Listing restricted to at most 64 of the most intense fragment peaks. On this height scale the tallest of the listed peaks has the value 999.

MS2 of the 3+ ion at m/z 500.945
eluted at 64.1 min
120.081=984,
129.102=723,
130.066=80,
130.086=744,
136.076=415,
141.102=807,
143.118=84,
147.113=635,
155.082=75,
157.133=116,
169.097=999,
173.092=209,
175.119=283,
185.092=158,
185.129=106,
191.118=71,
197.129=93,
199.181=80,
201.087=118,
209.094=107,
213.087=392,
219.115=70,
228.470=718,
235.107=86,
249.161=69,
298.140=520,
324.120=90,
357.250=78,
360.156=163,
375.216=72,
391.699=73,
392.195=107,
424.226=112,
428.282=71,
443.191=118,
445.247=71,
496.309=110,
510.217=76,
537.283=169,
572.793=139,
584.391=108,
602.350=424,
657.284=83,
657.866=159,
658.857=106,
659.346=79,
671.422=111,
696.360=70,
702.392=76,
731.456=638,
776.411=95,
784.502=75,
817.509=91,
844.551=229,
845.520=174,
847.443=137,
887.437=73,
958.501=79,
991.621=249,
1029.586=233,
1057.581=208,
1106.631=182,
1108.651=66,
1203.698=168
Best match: PAEPDFIFRAPIK
Estimated probability: 99%
Modified residues: none; Theoretical neutral mass: 1499.8136 Da; Bond coverage: 11 of 12; Source protein: E3 ubiquitin-protein ligase RNF169 (RNF169, Q8NCN4); Residues: 164-176; Peptide ends: one end was not made by the enzyme
Fragment annotation:
* 169.097 = b2
* 120.081 = immonium F
* 141.102 = a2
* 130.086 = y1-NH3
* 129.102 = y1-H2O
* 731.456 = y6
* 147.113 = y1
* 298.140 = b3
* 602.350 = y10²⁺
* 213.087 = int(PD)
* 991.621 = y8
* 844.551 = y7
* 173.092 = int(AE-CO)
* 1106.631 = y9
* 537.283 = b9²⁺
* 1203.698 = y10
* 360.156 = int(PDF)
* 657.866 = y11-H2O²⁺
* 185.092 = int(PD-CO)
* 572.793 = b10²⁺
* 201.087 = int(AE)
* 496.309 = y8²⁺
* 584.391 = y5
* 776.411 = int(PDFIFR)
* 657.284 = b6
* 357.250 = y3
* 702.392 = y12²⁺
* 510.217 = b5
* 375.216 = int(FRA)
* 428.282 = y4

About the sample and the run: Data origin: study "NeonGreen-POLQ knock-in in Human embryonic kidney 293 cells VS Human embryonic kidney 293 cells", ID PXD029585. Sample organism: Homo sapiens. Sample details: strain: HEK-293T; material: nuclear extract; extract: mNeonGreen-Trap immunoprecipitation. The protease used was trypsin. Fragment spectra were generated by HCD and measured on Orbitrap Exploris 480.